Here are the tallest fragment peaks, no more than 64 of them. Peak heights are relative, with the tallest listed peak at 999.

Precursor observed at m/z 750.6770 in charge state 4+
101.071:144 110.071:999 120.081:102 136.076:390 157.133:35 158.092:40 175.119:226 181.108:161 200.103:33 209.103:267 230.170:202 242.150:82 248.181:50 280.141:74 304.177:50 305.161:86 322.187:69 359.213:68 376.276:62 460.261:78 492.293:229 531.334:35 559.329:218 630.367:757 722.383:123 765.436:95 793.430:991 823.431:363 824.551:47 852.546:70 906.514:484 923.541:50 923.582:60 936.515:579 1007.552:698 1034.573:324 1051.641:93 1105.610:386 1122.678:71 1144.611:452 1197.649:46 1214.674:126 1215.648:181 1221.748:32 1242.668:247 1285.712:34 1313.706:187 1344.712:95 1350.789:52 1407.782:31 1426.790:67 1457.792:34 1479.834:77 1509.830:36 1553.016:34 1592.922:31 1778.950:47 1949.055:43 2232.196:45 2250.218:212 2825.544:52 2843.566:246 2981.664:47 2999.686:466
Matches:
1) [+229.1629]-QK[+229.1629]HAQAVEELTEQLEQFK[+229.1629]R, very likely
Modified residues: a TMT 6/10/11-plex tag on the N-terminus, a TMT 6/10/11-plex tag on K2 and a TMT 6/10/11-plex tag on K18
Formula: C124[13C]12H222N33[15N]3O39
Calculated monoisotopic mass: 2998.6809 Da
Precursor error: -0.7 ppm
Cleavages seen: 9 of 18
Observed mass: 2998.679 Da
Fragment matches: {"101.071": "imm. Q", "110.071": "imm. H", "120.081": "imm. F", "158.092": "y1-17", "175.119": "y1", "230.170": "tag ion", "460.261": "y5-17^2+", "824.551": "a3", "852.546": "b3", "923.582": "b4", "1051.641": "b5", "1122.678": "b6", "1221.748": "b7", "1350.789": "b8", "1407.782": "y9", "1479.834": "b9", "1592.922": "b10", "1778.950": "y12", "1949.055": "y14", "2999.686": "prec"}

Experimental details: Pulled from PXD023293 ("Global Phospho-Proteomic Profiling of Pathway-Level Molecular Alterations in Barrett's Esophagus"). Organism: Homo sapiens. Sample conditions: material: esophageal biopsy; multiplexed: Barrett's esophagus, paired adjacent normal and non-Barrett's control biopsies. The protease used was trypsin. For these measurements the instrument was Q Exactive HF-X. Fragments with a clear isotope pattern were recalculated as singly charged ions.